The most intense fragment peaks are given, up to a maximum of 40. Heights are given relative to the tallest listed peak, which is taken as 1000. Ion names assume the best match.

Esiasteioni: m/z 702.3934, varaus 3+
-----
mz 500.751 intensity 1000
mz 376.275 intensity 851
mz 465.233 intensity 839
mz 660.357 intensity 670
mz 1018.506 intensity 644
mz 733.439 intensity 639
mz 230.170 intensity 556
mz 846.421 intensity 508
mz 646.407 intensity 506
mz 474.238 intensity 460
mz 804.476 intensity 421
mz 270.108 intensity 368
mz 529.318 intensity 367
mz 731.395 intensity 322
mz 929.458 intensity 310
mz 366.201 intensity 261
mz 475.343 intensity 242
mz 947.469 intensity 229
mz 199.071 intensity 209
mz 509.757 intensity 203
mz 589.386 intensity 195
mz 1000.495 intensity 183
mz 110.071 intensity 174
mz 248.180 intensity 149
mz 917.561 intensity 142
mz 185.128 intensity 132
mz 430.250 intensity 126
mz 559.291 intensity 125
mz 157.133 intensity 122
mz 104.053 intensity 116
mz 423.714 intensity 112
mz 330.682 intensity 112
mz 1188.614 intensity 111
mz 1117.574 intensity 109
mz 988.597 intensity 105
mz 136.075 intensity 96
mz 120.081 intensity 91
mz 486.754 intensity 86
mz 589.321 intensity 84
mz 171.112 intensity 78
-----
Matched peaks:
104.053: Imm-M
157.133: internal AL-CO
171.112: internal AV
185.128: internal AL
230.170: cleaved tag
376.275: y1
430.250: b2
475.343: y2
529.318: b3
589.386: y3
646.407: y4
660.357: b4
731.395: b5
733.439: y5
804.476: y6
846.421: b6
917.561: y7
929.458: b7-H2O
947.469: b7
988.597: y8
1000.495: b8-H2O
1018.506: b8
1117.574: b9
1188.614: b10
Top candidate: (tmt)-AEVMADTAVALASGNVK(tmt) (very high, 99%)
Modifications: a TMT 6/10/11-plex tag on the N-terminus and a TMT 6/10/11-plex tag on K17
Chemical formula: C85[13C]8H159N21[15N]2O29S
Explained intensity: 64%
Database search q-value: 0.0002
From protein: Neurofibromin (Nf1, Q04690)

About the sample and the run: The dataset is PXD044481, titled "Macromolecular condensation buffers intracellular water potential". Sample species: Mus musculus. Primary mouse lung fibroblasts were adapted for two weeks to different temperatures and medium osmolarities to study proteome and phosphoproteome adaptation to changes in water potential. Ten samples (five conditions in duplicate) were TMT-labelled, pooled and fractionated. Experimental condition: material: primary lung fibroblasts; tmt channels: control, hypoosmotic, hyperosmotic, low temperature, high temperature (duplicates) mixed in one run. Peptides were generated by digestion with trypsin. Recorded with HCD fragmentation (instrument: Q Exactive).